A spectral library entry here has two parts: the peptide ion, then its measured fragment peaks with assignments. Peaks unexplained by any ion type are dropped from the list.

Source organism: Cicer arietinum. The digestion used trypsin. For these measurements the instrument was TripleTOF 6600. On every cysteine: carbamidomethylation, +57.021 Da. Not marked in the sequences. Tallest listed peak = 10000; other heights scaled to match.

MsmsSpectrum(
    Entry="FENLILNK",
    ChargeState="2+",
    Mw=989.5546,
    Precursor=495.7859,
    mz=[102.055, 120.081, 129.102, 130.087, 147.113, 199.180, 200.139, 226.081, 227.177, 228.135, 243.146, 244.094, 244.128, 249.124, 261.157, 277.119, 339.165, 341.218, 357.177, 357.216, 374.241, 391.162, 454.304, 470.263, 476.253, 486.780, 487.220, 487.323, 504.247, 589.335, 600.304, 600.407, 617.332, 697.423, 714.450, 730.410, 825.484, 826.469, 843.497],
    intensity=[485, 10000, 1798, 407, 1004, 449, 551, 228, 457, 1423, 291, 526, 859, 6919, 3279, 3203, 524, 2028, 623, 463, 4214, 2068, 436, 628, 858, 145, 147, 2756, 1000, 416, 332, 1802, 568, 999, 8711, 250, 1014, 435, 3279],
    assignment=["imm E", "imm F", "y1-H2O", "y1-NH3", "y1", "int(LI-CO)", "int(NL-CO)", "int(EN-H2O)", "int(LI)", "int(NL)", "y2-H2O", "int(EN)", "y2-NH3", "a2", "y2", "b2", "int(ENL-H2O)", "int(NLI)", "int(ENL)", "y3-NH3", "y3", "b3", "int(NLIL)", "int(ENLI)", "a4", "p-H2O++", "b4-NH3", "y4", "b4", "a5", "b5-NH3", "y5", "b5", "y6-NH3", "y6", "b6", "y7-H2O", "y7-NH3", "y7"]
)
P(correct): 99%

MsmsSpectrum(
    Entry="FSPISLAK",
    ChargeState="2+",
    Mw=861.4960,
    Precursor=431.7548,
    mz=[120.080, 129.103, 183.152, 207.114, 211.144, 218.154, 235.109, 298.178, 314.705, 331.237, 418.269, 422.748, 531.349, 628.404, 715.441],
    intensity=[3091, 351, 819, 3276, 819, 351, 1989, 585, 4729, 351, 2457, 351, 936, 10000, 1411],
    assignment=["imm F", "y1-H2O", "int(PI-CO)", "a2", "int(PI)", "y2", "b2", "int(SPI)", "y6++", "y3", "y4", "p-H2O++", "y5", "y6", "y7"]
)
P(correct): 99%